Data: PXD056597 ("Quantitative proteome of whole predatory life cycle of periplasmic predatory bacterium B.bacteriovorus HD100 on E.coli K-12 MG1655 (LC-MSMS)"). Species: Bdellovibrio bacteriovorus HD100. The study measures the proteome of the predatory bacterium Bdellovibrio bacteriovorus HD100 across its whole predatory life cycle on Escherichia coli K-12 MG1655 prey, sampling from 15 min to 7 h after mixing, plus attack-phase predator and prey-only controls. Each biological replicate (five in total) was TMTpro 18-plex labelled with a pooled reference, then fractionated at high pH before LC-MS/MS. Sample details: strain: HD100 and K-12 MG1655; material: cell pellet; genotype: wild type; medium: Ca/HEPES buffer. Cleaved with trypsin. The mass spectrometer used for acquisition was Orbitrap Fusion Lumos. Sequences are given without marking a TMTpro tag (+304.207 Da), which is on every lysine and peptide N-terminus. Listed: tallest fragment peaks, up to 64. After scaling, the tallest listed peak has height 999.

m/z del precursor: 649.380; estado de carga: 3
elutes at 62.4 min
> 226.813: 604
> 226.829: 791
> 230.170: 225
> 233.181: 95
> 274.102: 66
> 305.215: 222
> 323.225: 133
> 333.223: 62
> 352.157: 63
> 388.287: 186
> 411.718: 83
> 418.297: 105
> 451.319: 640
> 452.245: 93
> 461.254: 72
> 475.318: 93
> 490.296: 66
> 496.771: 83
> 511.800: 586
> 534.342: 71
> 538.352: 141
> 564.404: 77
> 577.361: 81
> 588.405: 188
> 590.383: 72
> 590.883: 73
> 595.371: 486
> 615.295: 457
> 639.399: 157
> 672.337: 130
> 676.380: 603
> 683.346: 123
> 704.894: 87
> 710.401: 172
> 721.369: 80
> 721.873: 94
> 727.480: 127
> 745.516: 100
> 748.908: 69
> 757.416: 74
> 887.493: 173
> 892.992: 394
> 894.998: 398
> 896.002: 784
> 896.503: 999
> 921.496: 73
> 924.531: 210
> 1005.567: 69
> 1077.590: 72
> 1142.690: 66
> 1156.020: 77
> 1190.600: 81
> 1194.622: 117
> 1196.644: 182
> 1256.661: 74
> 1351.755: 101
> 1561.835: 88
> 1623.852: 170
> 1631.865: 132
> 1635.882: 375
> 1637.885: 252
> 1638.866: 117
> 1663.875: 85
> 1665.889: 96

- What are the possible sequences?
  * GLIRYDTLDGSK	secure

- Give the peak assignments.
  cleaved tag (305.22); y1 (451.32); b2 (475.32); b6^2 (511.80); y2 (538.35); y3-18 (577.36); b3 (588.41); y3 (595.37); b9^2 (676.38); b10^2 (704.89); y4 (710.40); b4-17 (727.48); y6 (924.53); b6-17 (1005.57); b9 (1351.76)

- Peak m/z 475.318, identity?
  Ion b2 is the peak at m/z 475.318: the first 2 residues (GL), charge 1+.

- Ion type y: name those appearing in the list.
  y1, y2, y3, y4 and y6.

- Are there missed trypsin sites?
  1 missed, following R4.

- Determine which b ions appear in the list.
  b2, b3, b6, b9 and b10.